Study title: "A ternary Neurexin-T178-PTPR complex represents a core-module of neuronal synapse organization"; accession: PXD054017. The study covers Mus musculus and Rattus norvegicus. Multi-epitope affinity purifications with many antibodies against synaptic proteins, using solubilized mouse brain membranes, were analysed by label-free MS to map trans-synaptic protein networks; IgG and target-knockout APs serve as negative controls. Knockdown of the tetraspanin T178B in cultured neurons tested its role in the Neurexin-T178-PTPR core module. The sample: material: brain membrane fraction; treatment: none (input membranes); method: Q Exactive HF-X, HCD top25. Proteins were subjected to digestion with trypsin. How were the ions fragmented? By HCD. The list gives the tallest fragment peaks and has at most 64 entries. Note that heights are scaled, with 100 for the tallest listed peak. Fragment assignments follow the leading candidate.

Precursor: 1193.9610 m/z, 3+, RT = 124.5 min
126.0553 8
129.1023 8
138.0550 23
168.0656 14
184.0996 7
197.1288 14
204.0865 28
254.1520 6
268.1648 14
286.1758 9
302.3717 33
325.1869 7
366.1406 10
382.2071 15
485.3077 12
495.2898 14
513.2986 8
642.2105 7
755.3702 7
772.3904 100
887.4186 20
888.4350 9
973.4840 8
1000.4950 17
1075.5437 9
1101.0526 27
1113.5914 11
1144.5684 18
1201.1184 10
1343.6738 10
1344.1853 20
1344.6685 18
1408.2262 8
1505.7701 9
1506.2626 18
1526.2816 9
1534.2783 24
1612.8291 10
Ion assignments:
772.3904,y7
887.4186,y8
1000.4950,y9
1113.5914,y10
973.4840,y18++
1101.0526,y21++
1144.5684,y22++
1201.1184,y23++
1343.6738,y26++
1505.7701,y29++
1534.2783,y30++
286.1758,b3
513.2986,b6
755.3702,y7-NH3
197.1288,b2-H2O
268.1648,b3-H2O
495.2898,b6-H2O
485.3077,a6
254.1520,internal VGP
325.1869,internal PVQ
382.2071,internal GPVQ
888.4350,y8 13C
1344.1853,y26++ 13C
1344.6685,y26++ 13C2
1506.2626,y29++ 13C
Suggested sequence: LTAAGVGPVQGEVLSPASDKGGLQSFLLDPAQTEAR, 0.90
Chemical formula: C156H255N43O53; Calculated mass: 3578.8580 Da; Matched intensity: 71%; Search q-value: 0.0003; Protein match: Erythrocyte membrane protein band 4.1 like 1 (Epb41l1, E9PV14); Protein positions: 699-734; Taxon: Mus musculus